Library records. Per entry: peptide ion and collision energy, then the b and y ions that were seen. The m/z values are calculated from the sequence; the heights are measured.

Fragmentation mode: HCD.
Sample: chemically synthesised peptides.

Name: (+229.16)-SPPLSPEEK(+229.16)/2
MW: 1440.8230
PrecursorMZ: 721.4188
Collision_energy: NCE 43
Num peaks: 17
317.202 78 b1
366.210 15 y4++
376.276 72 y1
409.727 3 y5++
414.255 7 b2
505.318 43 y2
511.308 2 b3
514.795 3 y7++
563.321 20 y8++
624.392 11 b4
634.361 15 y3
711.424 10 b5
731.414 100 y4
818.446 43 y5
931.530 11 y6
1028.583 18 y7
1125.635 20 y8

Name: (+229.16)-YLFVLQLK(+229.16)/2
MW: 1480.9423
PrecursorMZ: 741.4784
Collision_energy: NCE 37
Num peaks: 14
376.276 75 y1
393.234 100 b1
489.360 55 y2
506.318 81 b2
617.418 57 y3
653.386 100 b3
730.502 79 y4
752.454 84 b4
829.571 42 y5
865.539 52 b5
976.639 51 y6
993.597 44 b6
1089.723 36 y7
1106.681 16 b7

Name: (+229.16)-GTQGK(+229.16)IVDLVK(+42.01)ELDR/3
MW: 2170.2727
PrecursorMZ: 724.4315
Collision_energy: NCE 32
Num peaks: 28
175.119 59 y1
287.192 4 b1
290.146 2 y2
388.239 3 b2
403.230 15 y3
465.792 16 b5++
516.298 3 b3
522.334 22 b6++
532.273 3 y4
571.869 22 b7++
573.319 1 b4
629.382 100 b8++
685.924 24 b9++
702.378 6 y5
735.458 36 b10++
799.988 2 y11++
801.446 5 y6
820.511 15 b11++
828.498 4 y12++
885.032 16 b12++
892.528 3 y13++
914.531 28 y7
941.574 2 b13++
943.051 3 y14++
999.088 31 b14++
1029.557 7 y8
1128.626 5 y9
1241.710 2 y10

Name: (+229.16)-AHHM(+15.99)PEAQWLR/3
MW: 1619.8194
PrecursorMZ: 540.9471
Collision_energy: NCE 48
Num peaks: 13
175.119 23 y1
219.637 1 b2++
288.166 13 b3++
288.203 4 y2
301.207 55 b1
361.684 3 b4++
438.266 100 b2
474.282 4 y3
575.325 8 b3
602.341 2 y4
673.378 13 y5
802.421 6 y6
899.473 14 y7

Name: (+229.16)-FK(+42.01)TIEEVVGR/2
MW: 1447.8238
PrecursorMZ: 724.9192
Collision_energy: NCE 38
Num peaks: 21
175.119 100 y1
232.140 34 y2
331.209 25 y3
377.239 68 b1
430.277 68 y4
445.763 17 b5++
510.284 8 b6++
547.344 52 b2
559.320 49 y5
559.818 1 b7++
648.392 50 b3
688.362 17 y6
761.476 36 b4
801.446 17 y7
890.518 43 b5
902.494 30 y8
1019.561 68 b6
1072.600 32 y9
1118.630 28 b7
1217.698 5 b8
1274.719 11 b9

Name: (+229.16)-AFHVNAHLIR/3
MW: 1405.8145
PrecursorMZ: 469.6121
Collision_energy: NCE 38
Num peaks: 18
175.119 27 y1
269.677 12 y4++
288.203 10 y2
293.171 41 b3++
301.207 31 b1
342.705 3 b4++
362.217 4 y6++
399.727 13 b5++
401.287 15 y3
435.245 5 b6++
448.276 100 b2
538.346 20 y4
585.335 41 b3
609.383 16 y5
684.403 4 b4
723.426 43 y6
798.446 4 b5
822.494 7 y7

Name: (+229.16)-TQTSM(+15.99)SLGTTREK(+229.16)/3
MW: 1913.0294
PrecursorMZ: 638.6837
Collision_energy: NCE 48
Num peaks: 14
331.218 100 b1
376.276 76 y1
381.737 24 y4++
459.276 67 b2
460.772 9 y6++
505.318 72 y2
517.314 53 y7++
560.324 47 b3
560.830 24 y8++
647.356 43 b4
794.392 6 b5
920.536 14 y6
1033.620 5 y7
1120.652 10 y8

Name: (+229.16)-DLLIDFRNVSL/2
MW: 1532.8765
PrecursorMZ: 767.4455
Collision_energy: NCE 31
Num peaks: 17
219.134 2 y2
345.197 13 b1
458.281 9 b2
551.827 9 b7++
571.365 13 b3
588.346 2 y5
608.848 8 b8++
658.382 7 b9++
684.449 8 b4
701.898 11 b10++
735.415 100 y6
799.476 91 b5
850.442 7 y7
946.545 4 b6
963.526 5 y8
1076.610 7 y9
1189.694 11 y10

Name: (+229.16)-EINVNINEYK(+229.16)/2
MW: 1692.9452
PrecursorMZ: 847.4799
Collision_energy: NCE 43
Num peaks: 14
359.213 100 b1
376.276 32 y1
472.297 34 b2
539.339 24 y2
586.340 74 b3
668.382 14 y3
685.408 23 b4
782.425 19 y4
799.451 34 b5
895.509 7 y5
912.535 7 b6
1009.552 9 y6
1026.578 3 b7
1108.620 5 y7

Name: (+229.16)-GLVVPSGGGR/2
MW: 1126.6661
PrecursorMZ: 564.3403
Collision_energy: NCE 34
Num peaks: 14
175.119 21 y1
287.192 13 b1
346.183 2 y4
400.276 33 b2
433.215 3 y5
499.344 65 b3
530.268 44 y6
598.413 100 b4
629.337 21 y7
728.405 24 y8
782.497 9 b6
841.489 11 y9
896.540 5 b8
953.562 8 b9

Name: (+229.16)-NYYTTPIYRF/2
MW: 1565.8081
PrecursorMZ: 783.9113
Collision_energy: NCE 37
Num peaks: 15
166.086 10 y1
322.187 8 y2
344.213 62 b1
485.251 8 y3
507.276 54 b2
670.340 52 b3
695.388 40 y5
771.387 60 b4
796.435 17 y6
872.435 100 b5
897.483 31 y7
1060.546 35 y8
1082.572 38 b7
1223.609 31 y9
1245.635 17 b8

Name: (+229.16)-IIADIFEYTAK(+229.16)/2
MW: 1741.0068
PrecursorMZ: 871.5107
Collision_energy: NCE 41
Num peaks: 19
343.254 83 b1
376.276 36 y1
447.313 27 y2
456.338 38 b2
527.375 16 b3
548.361 23 y3
642.402 100 b4
711.424 19 y4
755.486 22 b5
840.466 8 y5
902.555 11 b6
987.535 9 y6
1031.597 13 b7
1100.619 6 y7
1194.661 3 b8
1215.646 3 y8
1286.683 3 y9
1295.708 1 b9
1399.767 3 y10

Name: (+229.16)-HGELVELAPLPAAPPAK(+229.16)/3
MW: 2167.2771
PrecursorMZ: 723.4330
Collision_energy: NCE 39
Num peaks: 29
272.686 33 y3++
277.150 4 b3++
321.213 95 y4++
333.692 28 b4++
356.731 2 y5++
367.229 11 b1
376.276 21 y1
383.226 21 b5++
424.251 3 b2
440.776 4 y7++
447.313 14 y2
447.748 74 b6++
504.290 19 b7++
539.808 6 b8++
544.366 53 y3
553.293 20 b3
588.335 1 b9++
641.418 100 y4
666.377 25 b4
712.456 10 y5
765.446 16 b5
783.493 3 y6
880.545 15 y7
894.488 33 b6
1007.572 17 b7
1078.609 21 b8
1090.682 2 y9
1175.662 1 b9
1288.746 3 b10

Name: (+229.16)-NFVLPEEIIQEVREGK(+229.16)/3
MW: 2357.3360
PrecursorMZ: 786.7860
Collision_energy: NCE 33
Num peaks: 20
344.213 32 b1
376.276 7 y1
409.258 37 y5++
433.297 13 y2
491.282 30 b2
562.340 21 y3
590.350 55 b3
650.893 22 y9++
703.434 71 b4
715.414 19 y10++
828.462 100 y12++
885.004 45 y13++
899.009 6 b13++
929.529 17 b6
934.538 24 y14++
1008.072 22 y15++
1058.572 19 b7
1074.610 6 y7
1171.656 13 b8
1655.917 16 y12